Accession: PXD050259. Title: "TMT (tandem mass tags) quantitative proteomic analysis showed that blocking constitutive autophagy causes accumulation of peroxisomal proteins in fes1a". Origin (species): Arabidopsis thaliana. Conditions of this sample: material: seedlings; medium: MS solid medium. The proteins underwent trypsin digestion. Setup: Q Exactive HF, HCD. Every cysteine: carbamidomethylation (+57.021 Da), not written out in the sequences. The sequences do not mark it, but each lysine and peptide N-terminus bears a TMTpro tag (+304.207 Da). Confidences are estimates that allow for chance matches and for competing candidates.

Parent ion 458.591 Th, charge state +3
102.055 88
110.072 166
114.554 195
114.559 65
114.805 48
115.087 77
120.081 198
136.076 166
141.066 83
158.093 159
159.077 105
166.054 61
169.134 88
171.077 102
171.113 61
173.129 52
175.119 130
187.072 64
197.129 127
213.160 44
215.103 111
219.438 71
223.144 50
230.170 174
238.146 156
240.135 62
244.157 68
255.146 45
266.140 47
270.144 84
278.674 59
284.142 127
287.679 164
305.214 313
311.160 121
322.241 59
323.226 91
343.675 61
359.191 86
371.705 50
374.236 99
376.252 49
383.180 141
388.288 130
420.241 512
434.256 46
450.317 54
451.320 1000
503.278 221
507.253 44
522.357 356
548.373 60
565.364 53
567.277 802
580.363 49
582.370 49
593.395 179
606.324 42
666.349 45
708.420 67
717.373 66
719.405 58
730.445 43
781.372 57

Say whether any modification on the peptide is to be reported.
Yes (deamidation on N1 and oxidation on M2).

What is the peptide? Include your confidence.
N[Deamidated]M[Oxidation]VDAAK - almost certain

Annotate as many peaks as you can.
451.320 (y1); 567.277 (b2); 420.241 (b1); 522.357 (y2); 305.214 (cleaved tag); 503.278 (b2-CH4SO); 593.395 (y3); 708.420 (y4); 717.373 (b4-CH4SO); 781.372 (b4); 666.349 (b3)

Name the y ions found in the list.
y1, y2, y3 and y4.

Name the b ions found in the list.
b1, b2, b3 and b4.

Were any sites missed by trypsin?
The peptide contains none.

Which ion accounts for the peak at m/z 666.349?
The annotation at m/z 666.349 is b3, which stands for the first 3 residues (NMV), charge 1+.